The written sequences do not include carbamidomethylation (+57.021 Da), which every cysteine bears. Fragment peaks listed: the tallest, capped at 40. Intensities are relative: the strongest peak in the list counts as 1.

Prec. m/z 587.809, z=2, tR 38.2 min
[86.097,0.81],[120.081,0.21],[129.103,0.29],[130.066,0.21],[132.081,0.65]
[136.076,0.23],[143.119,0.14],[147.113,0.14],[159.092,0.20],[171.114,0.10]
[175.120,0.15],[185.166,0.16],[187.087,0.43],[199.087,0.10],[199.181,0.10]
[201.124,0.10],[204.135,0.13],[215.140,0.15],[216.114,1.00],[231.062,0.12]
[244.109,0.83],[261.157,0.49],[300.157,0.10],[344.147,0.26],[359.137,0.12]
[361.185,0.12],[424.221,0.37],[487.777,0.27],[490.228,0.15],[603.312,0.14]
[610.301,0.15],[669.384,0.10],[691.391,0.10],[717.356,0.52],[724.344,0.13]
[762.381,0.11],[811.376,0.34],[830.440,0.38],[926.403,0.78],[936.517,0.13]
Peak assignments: [(86.097, "Imm-L/I"), (129.103, "y1-H2O"), (143.119, "a2"), (147.113, "y1"), (159.092, "Imm-W"), (171.114, "b2"), (300.157, "b3"), (762.381, "y6")]
ID: VAEISWDQVK (prob. 0.90)
Modifications: none
Cleavages seen: 4 of 9
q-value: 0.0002
Measured neutral mass: 1173.603 Da
Order not shown by the fragments: V1-A2, S5-V9

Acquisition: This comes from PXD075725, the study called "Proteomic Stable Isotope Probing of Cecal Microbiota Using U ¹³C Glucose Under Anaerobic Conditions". Sample details: organism: mouse cecal microbiota; treatment: 100% U-13C glucose labelling; medium: deoxygenated M9 medium with 0.3 g/L sodium thioglycolate; setting: anaerobic incubation. The protease used was trypsin. Mass spectrometer: Orbitrap Fusion Lumos. Fragmentation method: HCD.